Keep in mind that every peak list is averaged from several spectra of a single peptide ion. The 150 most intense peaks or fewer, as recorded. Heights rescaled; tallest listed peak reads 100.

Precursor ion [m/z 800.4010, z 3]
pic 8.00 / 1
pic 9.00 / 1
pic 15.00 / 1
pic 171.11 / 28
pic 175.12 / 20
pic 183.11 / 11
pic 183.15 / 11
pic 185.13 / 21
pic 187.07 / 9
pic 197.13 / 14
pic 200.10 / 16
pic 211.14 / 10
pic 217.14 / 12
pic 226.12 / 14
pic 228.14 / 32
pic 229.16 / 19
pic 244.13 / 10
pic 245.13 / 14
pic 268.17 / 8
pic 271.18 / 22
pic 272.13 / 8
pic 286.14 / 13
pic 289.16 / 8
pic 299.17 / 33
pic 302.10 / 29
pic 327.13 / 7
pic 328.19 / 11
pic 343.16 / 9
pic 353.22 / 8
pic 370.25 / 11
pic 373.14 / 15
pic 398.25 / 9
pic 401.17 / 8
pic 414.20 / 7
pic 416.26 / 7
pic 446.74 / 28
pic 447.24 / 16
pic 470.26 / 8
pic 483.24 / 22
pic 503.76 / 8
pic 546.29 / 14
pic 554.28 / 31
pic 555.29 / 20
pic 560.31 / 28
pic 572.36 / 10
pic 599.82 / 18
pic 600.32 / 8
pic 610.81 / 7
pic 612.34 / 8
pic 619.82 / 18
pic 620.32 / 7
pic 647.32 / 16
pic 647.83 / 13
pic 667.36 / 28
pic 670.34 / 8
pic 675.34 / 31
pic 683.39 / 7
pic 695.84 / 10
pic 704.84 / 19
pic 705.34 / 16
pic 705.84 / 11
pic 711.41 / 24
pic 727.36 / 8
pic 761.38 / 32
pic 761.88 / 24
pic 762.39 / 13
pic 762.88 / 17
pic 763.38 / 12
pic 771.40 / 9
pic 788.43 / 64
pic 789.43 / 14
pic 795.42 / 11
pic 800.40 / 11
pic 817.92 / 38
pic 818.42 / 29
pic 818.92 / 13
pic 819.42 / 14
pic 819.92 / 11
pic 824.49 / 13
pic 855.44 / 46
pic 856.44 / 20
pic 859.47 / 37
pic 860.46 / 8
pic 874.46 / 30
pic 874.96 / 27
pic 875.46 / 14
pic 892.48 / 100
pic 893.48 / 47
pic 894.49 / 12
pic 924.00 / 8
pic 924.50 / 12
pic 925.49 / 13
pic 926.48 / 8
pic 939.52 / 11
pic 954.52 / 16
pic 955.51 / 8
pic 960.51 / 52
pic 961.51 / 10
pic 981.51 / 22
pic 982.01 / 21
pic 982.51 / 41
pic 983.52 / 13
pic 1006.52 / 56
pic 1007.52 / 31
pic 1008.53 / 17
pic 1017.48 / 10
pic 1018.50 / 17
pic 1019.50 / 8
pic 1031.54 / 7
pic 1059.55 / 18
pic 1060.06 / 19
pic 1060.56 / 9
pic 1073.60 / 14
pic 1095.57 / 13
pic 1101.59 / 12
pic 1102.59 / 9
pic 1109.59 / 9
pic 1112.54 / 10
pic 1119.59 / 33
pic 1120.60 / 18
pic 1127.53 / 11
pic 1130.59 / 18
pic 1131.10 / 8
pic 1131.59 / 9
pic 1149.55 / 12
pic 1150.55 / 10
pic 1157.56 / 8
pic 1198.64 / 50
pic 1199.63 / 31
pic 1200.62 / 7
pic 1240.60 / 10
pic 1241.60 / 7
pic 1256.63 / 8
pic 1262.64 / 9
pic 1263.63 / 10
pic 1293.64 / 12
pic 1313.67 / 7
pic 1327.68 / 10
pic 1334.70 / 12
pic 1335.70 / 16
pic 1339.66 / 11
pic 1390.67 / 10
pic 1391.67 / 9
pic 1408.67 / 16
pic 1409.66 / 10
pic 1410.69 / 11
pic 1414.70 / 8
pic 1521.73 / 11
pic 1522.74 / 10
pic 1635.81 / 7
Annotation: y1 175.12 | y3 289.16 | y9^2+ 446.74 | y9^2+ 13C 447.24 | y5 483.24 | y10^2+ 503.76 | y6 554.28 | y6 13C 555.29 | y7 667.36 | y15^2+ 788.43 | y8 795.42 | parent^3+ 800.40 | y9 892.48 | y9 13C 893.48 | y9 13C2 894.49 | y10 1006.52 | y10 13C 1007.52 | y10 13C2 1008.53 | y11 1119.59 | y11 13C 1120.60 | y13 1334.70 | y13 13C 1335.70
Candidates, best first:
- ERVEYM(ox)LQSQINPQLAGHGGR | 99%
Mods: oxidation on M6 | Formula: C101H163N33O33S | Share of listed intensity explained: 25% | Cleavages seen: 11 of 20 | Protein: Fe/S biogenesis protein NfuA (nfuA, P63020) | Organism: Escherichia coli

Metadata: Species: Escherichia coli. MS2 fragmentation method: HCD.